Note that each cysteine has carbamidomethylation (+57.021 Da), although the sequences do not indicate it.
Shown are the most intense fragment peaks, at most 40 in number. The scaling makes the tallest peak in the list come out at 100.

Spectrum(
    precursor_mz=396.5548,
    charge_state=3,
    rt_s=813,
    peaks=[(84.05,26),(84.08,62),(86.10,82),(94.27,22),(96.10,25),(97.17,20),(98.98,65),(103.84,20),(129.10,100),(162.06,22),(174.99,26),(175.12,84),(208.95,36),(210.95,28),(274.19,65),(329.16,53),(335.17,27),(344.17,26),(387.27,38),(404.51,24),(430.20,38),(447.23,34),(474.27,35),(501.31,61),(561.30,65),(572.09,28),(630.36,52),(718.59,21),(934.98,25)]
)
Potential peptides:
* GRDTKENLVR, probability 99%
Mods: none | Explained intensity: 51% | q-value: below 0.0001 | Taxon: Bacillus atrophaeus | Order not shown by the fragments: G1-D3
Annotated peaks:
* 84.05 = imm(E-H2O)
* 84.08 = imm(K-NH3)
* 86.10 = imm(L/I)
* 175.12 = y1
* 274.19 = y2
* 329.16 = b3
* 335.17 = b6-H2O++
* 344.17 = b6++
* 387.27 = y3
* 430.20 = b4
* 501.31 = y4
* 630.36 = y5

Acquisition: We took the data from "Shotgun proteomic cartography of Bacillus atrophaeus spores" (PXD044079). Taxon: Bacillus atrophaeus ATCC 9372. The sample: strain: ATCC 9372; material: spores; extract: SDS-PAGE single band, trypsin digest. The proteins had been digested by trypsin. The instrument in this experiment was Q Exactive HF.